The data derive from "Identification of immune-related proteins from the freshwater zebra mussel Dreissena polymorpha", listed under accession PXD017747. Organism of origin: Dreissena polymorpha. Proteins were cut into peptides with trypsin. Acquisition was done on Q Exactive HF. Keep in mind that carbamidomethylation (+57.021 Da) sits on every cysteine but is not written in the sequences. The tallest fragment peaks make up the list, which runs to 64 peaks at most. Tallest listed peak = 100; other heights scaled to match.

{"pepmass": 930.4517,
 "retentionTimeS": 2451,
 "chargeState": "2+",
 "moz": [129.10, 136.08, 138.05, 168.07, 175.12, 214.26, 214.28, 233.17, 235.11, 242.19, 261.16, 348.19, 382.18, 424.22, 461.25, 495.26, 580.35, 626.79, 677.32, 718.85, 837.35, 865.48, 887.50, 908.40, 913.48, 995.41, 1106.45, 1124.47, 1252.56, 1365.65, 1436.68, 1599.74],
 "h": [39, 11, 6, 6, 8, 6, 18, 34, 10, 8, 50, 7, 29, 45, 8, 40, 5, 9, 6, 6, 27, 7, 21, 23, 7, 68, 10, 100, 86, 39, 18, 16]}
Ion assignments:
Imm-Y 136.08
y1+ 175.12
a2+ 233.17
internal YA 235.11
internal LK 242.19
b2+ 261.16
internal YAL 348.19
internal FYA 382.18
b3+ 424.22
y4+ 461.25
b4+ 495.26
y11++ 626.79
y6+ 677.32
y13++ 718.85
y7+ 837.35
b7+ 865.48
y8+ 908.40
y9+ 995.41
y10-H2O+ 1106.45
y10+ 1124.47
y11+ 1252.56
y12+ 1365.65
y13+ 1436.68
y14+ 1599.74
Plausible peptides:
1) IFYALKESACSEQSAR - 0.99
Calculated mass: 1858.8883 Da | Mass error: +0.3 ppm | Backbone bonds with an ion: 11 of 15 | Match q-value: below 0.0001 | Protein: ATP synthase subunit gamma (DPMN_016351, A0A9D4N9K0) | Protein positions: 230-245 | Protein's organism: Dreissena polymorpha | Residues whose order the peaks leave open: I1-F2, S11-E12, Q13-A15